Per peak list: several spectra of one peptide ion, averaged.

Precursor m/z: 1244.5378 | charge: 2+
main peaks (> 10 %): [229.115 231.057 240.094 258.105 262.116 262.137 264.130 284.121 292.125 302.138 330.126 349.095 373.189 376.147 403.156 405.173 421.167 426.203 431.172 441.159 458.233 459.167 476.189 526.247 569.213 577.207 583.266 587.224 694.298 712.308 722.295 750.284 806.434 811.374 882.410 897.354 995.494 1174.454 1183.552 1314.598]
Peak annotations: 262.137 y2 | 526.247 y4 | 583.266 y5 | 712.308 y6 | 811.374 y7 | 882.410 y8 | 995.494 y9 | 1183.552 y11 | 1314.598 y12 | 231.057 b2 | 330.126 b3 | 459.167 b4 | 587.224 b5 | 750.284 b6 | 897.354 b7 | 1174.454 b9 | 694.298 y6-H2O | 441.159 b4-H2O | 569.213 b5-H2O | 431.172 a4 | 722.295 a6 | 229.115 VE internal | 240.094 EQ-H2O internal | 258.105 EQ internal | 262.116 FN internal | 264.130 QY-CO internal | 292.125 QY internal | 373.189 GMLA internal | 403.156 EQY-H2O internal | 421.167 EQY internal
Leading candidate: DDVEQYFNYMGMLAVEGTYDK
Probability correct: 0.99
Competing matches: none
Mods: none
Chemical formula: C110H158N24O38S2
Bonds covered: 15 of 20

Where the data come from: Origin (species): Zea mays. MS2 fragmentation method: CID.